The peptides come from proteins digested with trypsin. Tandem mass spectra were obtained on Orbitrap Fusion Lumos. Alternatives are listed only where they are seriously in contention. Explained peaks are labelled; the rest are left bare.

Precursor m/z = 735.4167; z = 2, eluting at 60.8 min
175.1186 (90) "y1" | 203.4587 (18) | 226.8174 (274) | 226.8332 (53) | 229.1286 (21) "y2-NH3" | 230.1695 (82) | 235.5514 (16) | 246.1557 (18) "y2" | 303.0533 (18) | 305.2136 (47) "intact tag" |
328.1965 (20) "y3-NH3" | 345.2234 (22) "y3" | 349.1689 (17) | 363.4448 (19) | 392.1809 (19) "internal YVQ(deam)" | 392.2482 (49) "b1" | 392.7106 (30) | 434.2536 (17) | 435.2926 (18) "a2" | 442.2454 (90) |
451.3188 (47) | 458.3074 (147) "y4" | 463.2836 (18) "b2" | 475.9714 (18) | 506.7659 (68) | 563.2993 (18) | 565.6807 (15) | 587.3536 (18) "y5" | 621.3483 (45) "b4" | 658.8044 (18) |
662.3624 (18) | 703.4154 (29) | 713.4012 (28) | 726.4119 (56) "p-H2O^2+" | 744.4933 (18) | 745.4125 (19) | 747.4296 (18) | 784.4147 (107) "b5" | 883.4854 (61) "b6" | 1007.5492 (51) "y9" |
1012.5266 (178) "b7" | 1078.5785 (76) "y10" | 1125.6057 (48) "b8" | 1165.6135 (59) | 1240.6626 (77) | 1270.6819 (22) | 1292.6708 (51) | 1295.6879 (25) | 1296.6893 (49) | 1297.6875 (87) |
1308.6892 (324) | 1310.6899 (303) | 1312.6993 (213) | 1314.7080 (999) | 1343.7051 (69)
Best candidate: (tmtpro)-SAGTYVQ(deam)IVAR (high, 99%)
Formula: C59[13C]7H109N15[15N]2O20
Calculated monoisotopic mass: 1468.8210 Da
Precursor error: -1.5 ppm
Share of listed intensity explained: 26%
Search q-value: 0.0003